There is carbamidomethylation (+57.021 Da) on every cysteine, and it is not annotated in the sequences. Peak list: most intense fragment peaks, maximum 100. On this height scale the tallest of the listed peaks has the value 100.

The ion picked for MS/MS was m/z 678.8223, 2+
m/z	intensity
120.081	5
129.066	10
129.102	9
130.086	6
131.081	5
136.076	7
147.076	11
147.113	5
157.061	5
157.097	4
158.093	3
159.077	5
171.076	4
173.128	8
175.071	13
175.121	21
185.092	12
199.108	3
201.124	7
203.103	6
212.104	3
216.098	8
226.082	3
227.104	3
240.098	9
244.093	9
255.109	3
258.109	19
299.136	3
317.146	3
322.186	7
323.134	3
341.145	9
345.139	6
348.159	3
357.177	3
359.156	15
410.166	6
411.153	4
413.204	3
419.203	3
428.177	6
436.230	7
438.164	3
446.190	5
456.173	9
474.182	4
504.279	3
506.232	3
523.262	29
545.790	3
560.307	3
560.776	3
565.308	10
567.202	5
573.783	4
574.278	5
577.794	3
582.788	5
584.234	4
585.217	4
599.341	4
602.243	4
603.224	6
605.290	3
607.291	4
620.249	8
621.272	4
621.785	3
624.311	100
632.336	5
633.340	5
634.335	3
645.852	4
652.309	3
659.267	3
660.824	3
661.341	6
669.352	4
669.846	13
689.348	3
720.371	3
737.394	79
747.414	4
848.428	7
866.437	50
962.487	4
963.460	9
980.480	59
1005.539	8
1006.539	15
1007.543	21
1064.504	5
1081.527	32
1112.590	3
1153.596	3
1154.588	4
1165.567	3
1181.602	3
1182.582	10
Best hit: SSTTNEITSNFR (confidence 99%)
Formula: C55H89N17O23
Calculated mass: 1355.6317 Da
Precursor mass error: -1.2 ppm
Explained intensity: 65%
Cleavages seen: 10 of 11
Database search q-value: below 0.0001
Source protein: Ig-like domain-containing protein (A0A8C4DTG4)
Assignments: 120.081 -> imm. F, 147.076 -> a2+, 157.061 -> b2-H2O+, 158.093 -> y1-NH3+, 175.071 -> b2+, 175.121 -> y1+, 185.092 -> internal-TT-H2O, 203.103 -> internal-TT, 216.098 -> internal-TN, 226.082 -> internal-NE-H2O, 244.093 -> internal-NE, 258.109 -> b3-H2O+, 299.136 -> internal-TTN-H2O, 317.146 -> internal-TTN, 322.186 -> y2+, 345.139 -> internal-TNE, 357.177 -> internal-NEI, 359.156 -> b4-H2O+, 419.203 -> y3-NH3+, 436.230 -> y3+, 446.190 -> internal-TTNE, 474.182 -> b5-NH3+, 506.232 -> y4-NH3+, 523.262 -> y4+, 582.788 -> y10-H2O++, 602.243 -> b6-H2O+, 603.224 -> b6-NH3+, 620.249 -> b6+, 624.311 -> y5+, 720.371 -> y6-NH3+, 737.394 -> y6+, 848.428 -> y7-H2O+, 866.437 -> y7+, 963.460 -> y8-NH3+, 980.480 -> y8+, 1064.504 -> y9-NH3+, 1081.527 -> y9+, 1182.582 -> y10+

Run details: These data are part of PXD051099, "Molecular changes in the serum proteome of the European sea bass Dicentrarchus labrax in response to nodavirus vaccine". Organism(s): Dicentrarchus labrax. The enzyme used for digestion was trypsin. The experiment used Orbitrap Exploris 480 as its mass spectrometer.